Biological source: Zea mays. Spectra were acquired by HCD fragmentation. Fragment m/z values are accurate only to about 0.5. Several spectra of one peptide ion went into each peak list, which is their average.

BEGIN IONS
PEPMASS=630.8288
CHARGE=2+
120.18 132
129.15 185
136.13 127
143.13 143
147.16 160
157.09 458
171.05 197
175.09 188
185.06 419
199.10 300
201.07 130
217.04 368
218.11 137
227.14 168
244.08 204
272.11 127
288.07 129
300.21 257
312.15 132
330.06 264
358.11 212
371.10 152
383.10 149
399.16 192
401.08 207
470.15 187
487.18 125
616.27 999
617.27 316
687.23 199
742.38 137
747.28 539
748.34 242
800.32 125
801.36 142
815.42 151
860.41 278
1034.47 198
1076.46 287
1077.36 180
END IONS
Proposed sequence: LASELMPSDVAK, probability 99%
Modified residues: none
Chemical formula: C54H93N13O19S
Share of listed intensity explained: 55%
Fragment assignments:
147.16  y1
157.09  a2
185.06  b2
201.07  y2-NH3
218.11  y2
244.08  a3
272.11  b3
383.10  b4-H2O
401.08  b4
616.27  y6
617.27  y6 iso1
742.38  b7
747.28  y7
748.34  y7 iso1
801.36  a8
860.41  y8
1076.46  y10
1077.36  y10 iso1